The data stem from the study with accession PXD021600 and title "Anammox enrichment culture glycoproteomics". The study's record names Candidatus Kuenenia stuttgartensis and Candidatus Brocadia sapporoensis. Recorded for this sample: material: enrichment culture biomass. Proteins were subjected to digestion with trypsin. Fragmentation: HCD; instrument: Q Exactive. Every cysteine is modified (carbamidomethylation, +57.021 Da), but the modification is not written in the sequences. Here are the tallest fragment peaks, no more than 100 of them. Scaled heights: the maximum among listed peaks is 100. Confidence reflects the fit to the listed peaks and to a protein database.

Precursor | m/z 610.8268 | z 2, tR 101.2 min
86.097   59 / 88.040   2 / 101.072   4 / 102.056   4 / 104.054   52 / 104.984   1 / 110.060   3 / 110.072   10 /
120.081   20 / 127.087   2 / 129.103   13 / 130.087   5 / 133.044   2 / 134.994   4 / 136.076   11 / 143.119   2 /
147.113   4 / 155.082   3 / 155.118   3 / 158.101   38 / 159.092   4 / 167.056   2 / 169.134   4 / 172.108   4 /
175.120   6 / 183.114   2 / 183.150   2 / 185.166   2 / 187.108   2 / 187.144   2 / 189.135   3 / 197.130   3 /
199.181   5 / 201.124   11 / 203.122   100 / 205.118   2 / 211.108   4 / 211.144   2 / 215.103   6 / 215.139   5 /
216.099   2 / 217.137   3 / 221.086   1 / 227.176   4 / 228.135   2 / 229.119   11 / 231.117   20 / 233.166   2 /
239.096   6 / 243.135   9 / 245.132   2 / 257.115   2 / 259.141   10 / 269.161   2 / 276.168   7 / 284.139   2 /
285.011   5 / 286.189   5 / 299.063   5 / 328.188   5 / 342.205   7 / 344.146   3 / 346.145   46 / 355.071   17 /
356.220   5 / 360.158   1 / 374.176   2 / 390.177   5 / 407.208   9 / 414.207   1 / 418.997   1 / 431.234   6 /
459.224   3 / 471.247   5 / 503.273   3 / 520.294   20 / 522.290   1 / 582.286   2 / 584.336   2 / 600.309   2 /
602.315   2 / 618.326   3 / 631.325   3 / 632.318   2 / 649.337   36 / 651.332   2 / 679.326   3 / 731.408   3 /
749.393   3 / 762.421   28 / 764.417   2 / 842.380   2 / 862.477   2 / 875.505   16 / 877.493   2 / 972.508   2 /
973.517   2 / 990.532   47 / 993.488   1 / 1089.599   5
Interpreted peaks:
ion	m/z
imm. L/I	86.10
imm. D	88.04
imm. E	102.06
imm. M	104.05
y1-NH3	172.11
internal VD-CO	187.11
y1	189.14
internal LI-CO	199.18
internal DL-CO	201.12
a2	203.12
internal VD	215.10
internal IE-CO	215.14
internal LM-CO	217.14
internal LI	227.18
internal DL	229.12
b2	231.12
internal IE	243.14
internal LM	245.13
y2-NH3	259.14
y2	276.17
internal VDL	328.19
internal DLI	342.21
b3	346.15
internal LIE	356.22
internal ELM	374.18
y3-NH3	390.18
y3	407.21
a4	431.23
b4	459.22
internal DLIE	471.25
y4	520.29
prec-NH3(2+)	602.32
y5-H2O	631.33
y5	649.34
y6	762.42
y7	875.51
y8	990.53
y9	1089.60
Candidate sequences: {"MVDLIELMSR[Methyl]": 0.90}
Chemical formula: C52H93N13O16S2; Mass error: +7.0 ppm; Neutral mass: 1219.639 Da